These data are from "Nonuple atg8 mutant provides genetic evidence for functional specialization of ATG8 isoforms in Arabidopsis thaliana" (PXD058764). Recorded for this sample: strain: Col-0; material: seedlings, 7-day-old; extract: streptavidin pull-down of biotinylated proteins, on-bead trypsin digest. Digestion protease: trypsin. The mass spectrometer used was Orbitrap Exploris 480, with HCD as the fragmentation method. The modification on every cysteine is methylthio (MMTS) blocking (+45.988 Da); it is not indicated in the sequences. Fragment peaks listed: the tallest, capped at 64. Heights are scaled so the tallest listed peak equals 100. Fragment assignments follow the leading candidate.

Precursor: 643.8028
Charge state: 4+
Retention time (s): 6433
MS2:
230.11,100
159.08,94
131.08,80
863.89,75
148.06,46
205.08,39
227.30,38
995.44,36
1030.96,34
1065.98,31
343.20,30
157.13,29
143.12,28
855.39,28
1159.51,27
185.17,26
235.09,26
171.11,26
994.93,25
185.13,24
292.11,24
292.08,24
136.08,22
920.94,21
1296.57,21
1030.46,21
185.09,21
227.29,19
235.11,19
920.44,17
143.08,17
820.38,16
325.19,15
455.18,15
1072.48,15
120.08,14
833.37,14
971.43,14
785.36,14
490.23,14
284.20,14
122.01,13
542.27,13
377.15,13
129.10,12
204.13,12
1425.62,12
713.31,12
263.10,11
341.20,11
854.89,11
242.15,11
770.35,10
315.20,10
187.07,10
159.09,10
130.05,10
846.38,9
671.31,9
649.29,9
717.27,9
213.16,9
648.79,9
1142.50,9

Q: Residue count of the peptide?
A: 24 residues.

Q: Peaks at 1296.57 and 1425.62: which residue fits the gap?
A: Here the gap is 129.05, a match for glutamate (E) with its residue mass of 129.04.

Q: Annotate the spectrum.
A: 230.11: b3, 159.08: b2, 131.08: a2, 863.89: y15(2+), 995.44: y17(2+) iso1, 1030.96: y18(2+) iso1, 1065.98: y19(2+), 343.20: b4, 157.13: int AL-CO, 143.12: int VA-CO, 855.39: y15-NH3(2+), 1159.51: y10, 185.17: int LV-CO, 171.11: int VA, 994.93: y17(2+), 185.13: int AL, 292.08: int AAC, 920.94: y16(2+) iso1, 1296.57: y11, 1030.46: y18(2+), 920.44: y16(2+), 143.08: int AA, 820.38: y14(2+), 325.19: b4-H2O, 1072.48: y9, 971.43: y8, 785.36: y7, 284.20: int ALV, 542.27: y5, 129.10: y1-H2O, 204.13: y2, 1425.62: y12, 713.31: y12(2+), 341.20: y3, 854.89: y15-H2O(2+), 242.15: int VAA, 315.20: a4, 159.09: W immonium, 671.31: y6, 649.29: y11(2+) iso1, 213.16: int LV, 648.79: y11(2+), 1142.50: y10-NH3

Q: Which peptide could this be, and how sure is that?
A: SAALVAACISTIEHSTWNESNHGK
Conf.: confident
Could also be: none found